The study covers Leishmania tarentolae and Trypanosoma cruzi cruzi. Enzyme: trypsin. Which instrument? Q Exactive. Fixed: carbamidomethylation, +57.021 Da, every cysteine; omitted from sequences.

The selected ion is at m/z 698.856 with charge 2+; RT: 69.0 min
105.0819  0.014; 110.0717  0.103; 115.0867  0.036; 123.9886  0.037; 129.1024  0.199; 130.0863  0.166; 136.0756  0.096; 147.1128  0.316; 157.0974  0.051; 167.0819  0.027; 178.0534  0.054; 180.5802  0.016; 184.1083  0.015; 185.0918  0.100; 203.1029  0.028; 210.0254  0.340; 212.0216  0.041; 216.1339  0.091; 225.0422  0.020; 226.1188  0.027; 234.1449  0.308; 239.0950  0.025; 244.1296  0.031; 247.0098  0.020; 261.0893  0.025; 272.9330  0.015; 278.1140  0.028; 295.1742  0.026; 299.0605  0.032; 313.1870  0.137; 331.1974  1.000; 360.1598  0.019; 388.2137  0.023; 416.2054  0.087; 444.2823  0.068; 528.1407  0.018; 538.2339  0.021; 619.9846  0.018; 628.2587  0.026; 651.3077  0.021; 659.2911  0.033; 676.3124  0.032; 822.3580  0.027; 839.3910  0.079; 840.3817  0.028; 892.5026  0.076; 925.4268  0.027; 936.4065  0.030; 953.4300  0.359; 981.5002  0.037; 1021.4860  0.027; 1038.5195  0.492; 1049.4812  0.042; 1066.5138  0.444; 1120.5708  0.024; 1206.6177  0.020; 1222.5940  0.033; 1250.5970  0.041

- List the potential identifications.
  QMRPYYNLPSK
Est. probability: 0.99
Runners-up: none found

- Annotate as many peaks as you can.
  331.1974: y_3
1038.5195: a_8
1066.5138: b_8
953.4300: b_7
147.1128: y_1
234.1449: y_2
129.1024: y_1-H2O
130.0863: y_1-NH3
313.1870: y_3-H2O
185.0918: internal-PS
136.0756: Y immonium
216.1339: y_2-H2O
416.2054: b_3
839.3910: b_6
444.2823: y_4
157.0974: internal-PS-CO
1049.4812: b_8-NH3
1250.5970: b_10
981.5002: y_8
659.2911: b_5-NH3
936.4065: b_7-NH3
278.1140: internal-YN
167.0819: internal-PS-H2O
822.3580: b_6-NH3
1120.5708: y_9-NH3
388.2137: a_3